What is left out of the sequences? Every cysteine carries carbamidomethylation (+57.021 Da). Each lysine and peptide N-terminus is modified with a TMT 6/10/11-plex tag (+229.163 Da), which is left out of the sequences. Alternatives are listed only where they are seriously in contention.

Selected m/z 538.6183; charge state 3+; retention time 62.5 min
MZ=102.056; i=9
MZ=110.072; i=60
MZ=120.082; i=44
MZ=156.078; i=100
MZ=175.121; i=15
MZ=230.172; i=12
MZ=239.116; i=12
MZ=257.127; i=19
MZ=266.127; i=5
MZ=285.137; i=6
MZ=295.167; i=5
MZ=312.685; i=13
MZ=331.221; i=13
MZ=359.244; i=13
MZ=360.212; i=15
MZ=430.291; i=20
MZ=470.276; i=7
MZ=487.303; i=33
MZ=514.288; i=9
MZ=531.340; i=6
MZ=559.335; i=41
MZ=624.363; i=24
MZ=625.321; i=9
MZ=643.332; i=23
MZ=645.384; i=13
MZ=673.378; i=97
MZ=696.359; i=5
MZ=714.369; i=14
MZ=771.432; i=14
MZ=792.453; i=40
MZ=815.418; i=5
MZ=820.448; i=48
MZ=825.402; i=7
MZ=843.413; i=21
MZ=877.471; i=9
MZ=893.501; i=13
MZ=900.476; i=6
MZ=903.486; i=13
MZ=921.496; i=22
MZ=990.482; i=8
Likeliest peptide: NP[+15.9949]GEAEFHQALR [0.30] / something unlisted [0.70]
Neutral mass: 1612.833 Da
Assignments: E immonium 102.056; H immonium 110.072; F immonium 120.082; y1 175.121; intact tag 230.172; y5^2 312.685; y3 359.244; y4-NH3 470.276; y4 487.303; b3 514.288; y5 624.363; b4-H2O 625.321; b4 643.332; b5-H2O 696.359; b5 714.369; y6 771.432; a6 815.418; b6-H2O 825.402; b6 843.413; y7 900.476; b7 990.482

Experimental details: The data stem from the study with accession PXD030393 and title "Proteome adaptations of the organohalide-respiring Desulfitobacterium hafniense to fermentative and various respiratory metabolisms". The material is from Desulfitobacterium hafniense DCB-2. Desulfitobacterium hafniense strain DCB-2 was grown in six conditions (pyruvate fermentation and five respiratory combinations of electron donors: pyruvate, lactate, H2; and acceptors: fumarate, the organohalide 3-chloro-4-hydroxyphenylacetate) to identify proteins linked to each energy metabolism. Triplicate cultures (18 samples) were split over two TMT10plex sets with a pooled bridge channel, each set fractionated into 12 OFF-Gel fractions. Sample details: strain: DCB-2; material: cells; extract: OFF-Gel peptide fraction; fraction: 05. The protease here was trypsin. Acquisition: HCD on Orbitrap Fusion Lumos.